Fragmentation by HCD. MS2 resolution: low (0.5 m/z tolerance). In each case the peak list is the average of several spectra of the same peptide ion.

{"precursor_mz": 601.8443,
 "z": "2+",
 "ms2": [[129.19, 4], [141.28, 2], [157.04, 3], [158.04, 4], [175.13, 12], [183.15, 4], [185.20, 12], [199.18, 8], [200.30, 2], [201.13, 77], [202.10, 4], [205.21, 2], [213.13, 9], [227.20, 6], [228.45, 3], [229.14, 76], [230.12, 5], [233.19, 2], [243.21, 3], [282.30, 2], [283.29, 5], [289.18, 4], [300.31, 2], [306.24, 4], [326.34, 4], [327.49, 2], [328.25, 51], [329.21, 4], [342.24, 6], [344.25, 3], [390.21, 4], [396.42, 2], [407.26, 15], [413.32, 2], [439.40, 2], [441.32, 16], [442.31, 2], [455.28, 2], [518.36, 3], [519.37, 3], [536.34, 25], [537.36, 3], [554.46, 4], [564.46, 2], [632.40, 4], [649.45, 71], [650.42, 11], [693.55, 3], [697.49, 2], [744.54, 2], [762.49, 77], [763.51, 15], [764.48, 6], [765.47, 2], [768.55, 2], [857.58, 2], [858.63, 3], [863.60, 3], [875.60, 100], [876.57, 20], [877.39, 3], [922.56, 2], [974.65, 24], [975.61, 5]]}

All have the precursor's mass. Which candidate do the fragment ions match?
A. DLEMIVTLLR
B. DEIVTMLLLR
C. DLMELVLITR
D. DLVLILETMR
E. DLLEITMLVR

Choose D, DLVLILETMR. Matched b and y ions by option: 3 for A, 1 for B, 3 for C, 12 for D and 5 for E.

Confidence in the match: very high
Ion assignments: 875.60 (y7); 762.49 (y6); 201.13 (a2); 229.14 (b2); 649.45 (y5); 328.25 (b3); 536.34 (y4); 974.65 (y8); 876.57 (y7 13C); 441.32 (b4); 763.51 (y6 13C); 407.26 (y3); 175.13 (y1); 650.42 (y5 13C); 975.61 (y8 13C); 289.18 (y2-NH3); 306.24 (y2); 390.21 (y3-NH3); 632.40 (y5-NH3); 554.46 (b5); 537.36 (y4 13C); 518.36 (y4-H2O); 857.58 (y7-H2O); 300.31 (a3); 442.31 (b4 13C)